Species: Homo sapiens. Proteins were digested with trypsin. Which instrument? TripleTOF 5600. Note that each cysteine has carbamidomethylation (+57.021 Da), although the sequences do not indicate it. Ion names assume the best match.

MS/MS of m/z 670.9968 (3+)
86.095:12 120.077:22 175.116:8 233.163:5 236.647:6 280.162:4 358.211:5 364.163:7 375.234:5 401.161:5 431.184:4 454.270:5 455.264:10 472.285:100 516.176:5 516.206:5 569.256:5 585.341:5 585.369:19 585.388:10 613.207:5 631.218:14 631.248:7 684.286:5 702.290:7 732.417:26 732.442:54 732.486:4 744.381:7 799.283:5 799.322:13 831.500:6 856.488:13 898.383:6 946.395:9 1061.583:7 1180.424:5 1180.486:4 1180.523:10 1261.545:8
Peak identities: y1 +R 175.12, y3 +TV 375.23, y4 +P 472.29, y4++ 236.65, y5 +I 585.37, y6 +F 732.44, y7 +V 831.50, y9 +DD 1061.58, b11 1180.49, y3-NH3 358.21, y4-H2O 454.27, y4-NH3 455.26, b3-H2O 364.16, b12-H2O 1261.55, PAPSSE internal 569.26, PSSEDD internal 631.22, L/I immonium 86.10
ID: FSFPAPSSEDDVFIPTVR
Probability correct: 0.90
Molecular formula: C93H135N21O29; Share of listed intensity explained: 59%; Protein: Protein AHNAK2 (AHNAK2, Q8IVF2); Location: 5394-5411; Taxon: Homo sapiens; Measured neutral mass: 2009.969 Da